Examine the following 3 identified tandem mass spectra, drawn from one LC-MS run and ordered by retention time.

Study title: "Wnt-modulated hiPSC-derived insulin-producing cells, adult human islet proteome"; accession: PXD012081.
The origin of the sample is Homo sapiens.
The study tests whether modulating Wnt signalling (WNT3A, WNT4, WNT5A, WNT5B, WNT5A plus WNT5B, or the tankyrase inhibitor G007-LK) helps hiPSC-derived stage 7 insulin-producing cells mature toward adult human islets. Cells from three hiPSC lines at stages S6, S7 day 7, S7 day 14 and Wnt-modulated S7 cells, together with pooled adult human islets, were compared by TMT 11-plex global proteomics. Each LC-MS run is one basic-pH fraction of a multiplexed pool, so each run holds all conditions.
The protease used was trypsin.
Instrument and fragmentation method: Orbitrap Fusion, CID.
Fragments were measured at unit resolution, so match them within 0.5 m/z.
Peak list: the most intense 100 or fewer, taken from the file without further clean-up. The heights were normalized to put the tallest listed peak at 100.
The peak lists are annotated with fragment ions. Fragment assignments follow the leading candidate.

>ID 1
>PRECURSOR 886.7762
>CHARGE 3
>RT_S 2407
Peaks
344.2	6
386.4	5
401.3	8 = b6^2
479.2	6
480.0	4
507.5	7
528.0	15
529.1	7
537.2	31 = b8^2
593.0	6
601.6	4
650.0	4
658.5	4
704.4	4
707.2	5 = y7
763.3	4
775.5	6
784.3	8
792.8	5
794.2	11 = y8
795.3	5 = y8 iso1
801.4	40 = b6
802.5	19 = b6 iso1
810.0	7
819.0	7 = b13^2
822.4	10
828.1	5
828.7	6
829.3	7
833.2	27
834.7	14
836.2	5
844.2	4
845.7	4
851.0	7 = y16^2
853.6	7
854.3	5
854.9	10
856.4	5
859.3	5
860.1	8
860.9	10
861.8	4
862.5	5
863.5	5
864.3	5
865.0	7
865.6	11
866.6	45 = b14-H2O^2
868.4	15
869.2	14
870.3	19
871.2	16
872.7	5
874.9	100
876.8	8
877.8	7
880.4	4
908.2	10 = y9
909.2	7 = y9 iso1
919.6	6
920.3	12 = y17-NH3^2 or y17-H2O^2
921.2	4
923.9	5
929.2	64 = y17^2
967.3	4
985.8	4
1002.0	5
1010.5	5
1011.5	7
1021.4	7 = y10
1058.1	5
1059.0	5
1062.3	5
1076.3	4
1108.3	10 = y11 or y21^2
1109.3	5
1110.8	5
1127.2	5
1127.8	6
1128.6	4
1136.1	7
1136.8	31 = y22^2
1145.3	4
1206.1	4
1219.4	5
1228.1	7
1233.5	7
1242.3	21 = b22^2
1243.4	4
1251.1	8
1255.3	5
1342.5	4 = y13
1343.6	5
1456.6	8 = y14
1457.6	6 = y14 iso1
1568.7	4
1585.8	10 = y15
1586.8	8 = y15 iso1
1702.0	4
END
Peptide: (+229.16)-RGVSGDRDENSFSLNSSISSSAR at M+1 (very high)

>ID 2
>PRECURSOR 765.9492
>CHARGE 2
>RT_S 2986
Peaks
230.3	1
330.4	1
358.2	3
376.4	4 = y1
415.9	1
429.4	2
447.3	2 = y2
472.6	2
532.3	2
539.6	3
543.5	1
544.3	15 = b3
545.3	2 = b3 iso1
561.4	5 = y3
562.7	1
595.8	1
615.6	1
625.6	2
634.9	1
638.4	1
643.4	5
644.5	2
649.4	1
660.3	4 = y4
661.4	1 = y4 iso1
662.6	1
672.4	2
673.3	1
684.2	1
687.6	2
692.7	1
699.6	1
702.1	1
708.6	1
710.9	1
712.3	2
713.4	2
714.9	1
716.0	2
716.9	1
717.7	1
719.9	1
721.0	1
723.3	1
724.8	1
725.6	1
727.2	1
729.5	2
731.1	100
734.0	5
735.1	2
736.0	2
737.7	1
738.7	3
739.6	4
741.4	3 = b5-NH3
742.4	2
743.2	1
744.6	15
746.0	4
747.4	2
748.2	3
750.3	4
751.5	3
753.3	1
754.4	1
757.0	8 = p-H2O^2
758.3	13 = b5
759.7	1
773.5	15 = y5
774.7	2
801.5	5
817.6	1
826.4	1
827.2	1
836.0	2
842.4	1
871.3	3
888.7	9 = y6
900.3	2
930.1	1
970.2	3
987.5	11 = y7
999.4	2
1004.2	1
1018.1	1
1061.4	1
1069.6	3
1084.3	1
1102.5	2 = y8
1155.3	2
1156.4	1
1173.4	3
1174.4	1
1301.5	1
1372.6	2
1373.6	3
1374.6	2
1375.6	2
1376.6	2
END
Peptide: (+229.16)-QADVN(+0.98)LVNAK(+229.16) (very high)

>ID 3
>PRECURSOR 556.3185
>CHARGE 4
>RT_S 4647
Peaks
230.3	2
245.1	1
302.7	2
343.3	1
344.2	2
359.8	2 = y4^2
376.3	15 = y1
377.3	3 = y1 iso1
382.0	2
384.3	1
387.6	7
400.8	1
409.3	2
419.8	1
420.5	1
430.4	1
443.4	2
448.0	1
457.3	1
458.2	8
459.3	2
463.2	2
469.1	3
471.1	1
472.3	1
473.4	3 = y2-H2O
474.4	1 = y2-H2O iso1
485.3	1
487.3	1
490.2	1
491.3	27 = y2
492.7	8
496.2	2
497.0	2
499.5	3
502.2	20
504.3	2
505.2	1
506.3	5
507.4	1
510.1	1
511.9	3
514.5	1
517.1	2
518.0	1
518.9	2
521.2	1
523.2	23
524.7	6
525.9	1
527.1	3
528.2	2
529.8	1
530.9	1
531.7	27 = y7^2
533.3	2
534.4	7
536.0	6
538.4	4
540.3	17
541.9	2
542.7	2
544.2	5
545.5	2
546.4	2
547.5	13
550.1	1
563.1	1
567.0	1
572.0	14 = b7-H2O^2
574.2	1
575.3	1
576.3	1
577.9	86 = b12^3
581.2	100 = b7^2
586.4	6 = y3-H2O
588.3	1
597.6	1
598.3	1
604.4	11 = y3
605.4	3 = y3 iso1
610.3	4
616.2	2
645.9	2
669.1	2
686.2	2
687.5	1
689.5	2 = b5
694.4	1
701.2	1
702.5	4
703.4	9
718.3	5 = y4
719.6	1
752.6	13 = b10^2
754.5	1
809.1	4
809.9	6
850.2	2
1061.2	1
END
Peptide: (+229.16)-GLSSDNK(+229.16)PM(+15.99)VNLDK(+229.16) at M+1 (high); (+229.16)-GLSSDNK(+229.16)P(+15.99)MVNLDK(+229.16) at M+1 (very low)